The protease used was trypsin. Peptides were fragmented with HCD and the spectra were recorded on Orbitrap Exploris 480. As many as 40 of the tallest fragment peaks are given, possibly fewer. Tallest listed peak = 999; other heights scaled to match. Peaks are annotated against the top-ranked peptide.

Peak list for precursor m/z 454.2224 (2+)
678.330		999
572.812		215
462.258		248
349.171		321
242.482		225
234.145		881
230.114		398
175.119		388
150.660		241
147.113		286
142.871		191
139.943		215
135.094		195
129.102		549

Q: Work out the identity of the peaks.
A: 147.113 y(1), 234.145 y(2), 349.171 y(3), 462.258 y(4), 678.330 y(6), 230.114 b(2), 129.102 y(1)-H2O

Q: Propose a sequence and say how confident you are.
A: TQSELDSK, probability 0.99

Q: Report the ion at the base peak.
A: It is y(6) at m/z 678.330: the last 6 residues (SELDSK), charge 1+.

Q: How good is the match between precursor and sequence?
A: The m/z calculates to 454.2220, so the error is +0.9 ppm.

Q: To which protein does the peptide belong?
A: MAR-binding filament-like protein 1 (MFP1, Q9LW85), residues 330 to 337; number of other genes with the same peptide: 3.